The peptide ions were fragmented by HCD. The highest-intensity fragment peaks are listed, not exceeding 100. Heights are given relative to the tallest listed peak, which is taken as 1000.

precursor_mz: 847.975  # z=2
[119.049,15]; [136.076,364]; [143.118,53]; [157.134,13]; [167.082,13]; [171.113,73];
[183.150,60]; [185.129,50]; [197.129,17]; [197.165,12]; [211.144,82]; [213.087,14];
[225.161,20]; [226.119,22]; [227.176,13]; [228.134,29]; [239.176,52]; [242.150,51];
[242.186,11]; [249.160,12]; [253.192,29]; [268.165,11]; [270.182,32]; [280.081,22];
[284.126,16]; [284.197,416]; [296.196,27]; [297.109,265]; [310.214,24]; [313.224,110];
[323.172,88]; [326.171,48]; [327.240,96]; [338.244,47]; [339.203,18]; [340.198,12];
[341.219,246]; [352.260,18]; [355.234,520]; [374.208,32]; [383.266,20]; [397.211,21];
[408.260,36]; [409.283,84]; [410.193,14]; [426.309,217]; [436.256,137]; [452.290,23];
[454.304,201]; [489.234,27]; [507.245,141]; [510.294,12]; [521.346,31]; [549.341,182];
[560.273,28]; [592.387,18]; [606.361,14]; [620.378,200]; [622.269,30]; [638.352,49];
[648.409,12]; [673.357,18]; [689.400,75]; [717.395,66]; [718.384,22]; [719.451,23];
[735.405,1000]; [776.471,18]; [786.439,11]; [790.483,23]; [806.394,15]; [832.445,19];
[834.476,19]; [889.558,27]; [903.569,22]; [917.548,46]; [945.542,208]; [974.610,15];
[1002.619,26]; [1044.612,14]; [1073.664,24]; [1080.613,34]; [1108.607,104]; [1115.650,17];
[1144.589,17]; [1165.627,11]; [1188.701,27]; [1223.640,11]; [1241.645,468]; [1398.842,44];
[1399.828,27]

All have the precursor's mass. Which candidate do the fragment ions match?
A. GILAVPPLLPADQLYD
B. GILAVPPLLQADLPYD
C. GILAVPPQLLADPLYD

Candidate C. Ion types: b and y; matched: 10 for A, 14 for B and 17 for C.

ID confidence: 0.99
Explained peaks:
- y2, 297.109
- y3, 410.193
- y4, 507.245
- y5, 622.269
- y7, 806.394
- y10, 1144.589
- y11, 1241.645
- b2, 171.113
- b3, 284.197
- b4, 355.234
- b5, 454.304
- b7, 648.409
- b8, 776.471
- b9, 889.558
- b11, 1073.664
- b12, 1188.701
- b14, 1398.842
- y4-H2O, 489.234
- y11-H2O, 1223.640
- a2, 143.118
- a4, 327.240
- a5, 426.309
- int AVP, 268.165
- int ADP, 284.126
- int PPQ, 323.172
- int DPL, 326.171
- int PQL, 339.203
- int PLY, 374.208
- int LADP, 397.211
- int PPQL, 436.256
- int PQLL, 452.290
- int PPQLL, 549.341
- int PPQLLA, 620.378
- int PQLLAD, 638.352
- Imm-Y, 136.076